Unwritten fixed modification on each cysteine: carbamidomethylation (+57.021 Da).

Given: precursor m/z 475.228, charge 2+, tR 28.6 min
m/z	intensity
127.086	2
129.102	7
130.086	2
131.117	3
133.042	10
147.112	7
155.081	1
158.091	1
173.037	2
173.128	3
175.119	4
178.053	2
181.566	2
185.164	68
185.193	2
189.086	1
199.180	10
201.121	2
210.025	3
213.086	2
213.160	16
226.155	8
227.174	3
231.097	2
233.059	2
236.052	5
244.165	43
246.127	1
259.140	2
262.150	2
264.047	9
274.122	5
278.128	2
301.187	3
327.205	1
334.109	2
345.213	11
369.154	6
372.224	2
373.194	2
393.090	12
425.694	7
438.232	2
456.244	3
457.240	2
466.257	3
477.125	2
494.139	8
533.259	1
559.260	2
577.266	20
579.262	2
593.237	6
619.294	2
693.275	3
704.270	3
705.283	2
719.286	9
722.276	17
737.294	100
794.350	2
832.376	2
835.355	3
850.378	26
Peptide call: VLNSCSNR (favoured, 65%)
Peak annotations: y6 737.294; a2 185.164; y7 850.378; b2 213.160; imm C(cam) 133.042; y6-H2O 719.286; y7^2+ 425.694; y6^2+ 369.154; y1 175.119; y7-H2O 832.376; y1-NH3 158.091; b3 327.205

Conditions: Origin (species): Homo sapiens. The protease here was trypsin. Mass spectrometer: Orbitrap Eclipse. Fragmentation method: HCD.